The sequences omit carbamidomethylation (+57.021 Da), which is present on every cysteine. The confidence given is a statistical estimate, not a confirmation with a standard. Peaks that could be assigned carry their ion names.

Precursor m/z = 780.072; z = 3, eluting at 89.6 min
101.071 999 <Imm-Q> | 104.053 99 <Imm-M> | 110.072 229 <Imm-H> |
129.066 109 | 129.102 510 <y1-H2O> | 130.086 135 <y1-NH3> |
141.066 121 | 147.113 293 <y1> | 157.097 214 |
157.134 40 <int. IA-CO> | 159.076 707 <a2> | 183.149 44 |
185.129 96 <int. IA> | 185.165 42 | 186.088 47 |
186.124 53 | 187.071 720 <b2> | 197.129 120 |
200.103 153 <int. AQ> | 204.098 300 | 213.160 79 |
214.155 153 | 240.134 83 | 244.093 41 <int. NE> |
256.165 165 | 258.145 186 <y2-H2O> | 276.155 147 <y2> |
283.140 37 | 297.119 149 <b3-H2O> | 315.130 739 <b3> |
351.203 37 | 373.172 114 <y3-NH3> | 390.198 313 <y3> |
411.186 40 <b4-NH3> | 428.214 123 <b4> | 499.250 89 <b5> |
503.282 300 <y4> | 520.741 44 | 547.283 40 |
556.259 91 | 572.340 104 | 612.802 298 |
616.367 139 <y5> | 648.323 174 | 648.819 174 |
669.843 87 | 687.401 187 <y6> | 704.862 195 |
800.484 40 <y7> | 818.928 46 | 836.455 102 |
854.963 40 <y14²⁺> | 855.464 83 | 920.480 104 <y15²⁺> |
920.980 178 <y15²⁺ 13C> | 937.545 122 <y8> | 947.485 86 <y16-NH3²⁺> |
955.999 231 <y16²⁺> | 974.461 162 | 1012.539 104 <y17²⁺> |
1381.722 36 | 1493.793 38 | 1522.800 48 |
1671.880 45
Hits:
1. DAQIAMMQQRIDHLALLNEK, probability 0.99
Calculated mass: 2337.1933 Da | Residues whose order the peaks leave open: D1-A2, M7-D12

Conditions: The origin of the sample is Mus musculus. Proteolysis: trypsin. Precursor fragmentation: HCD.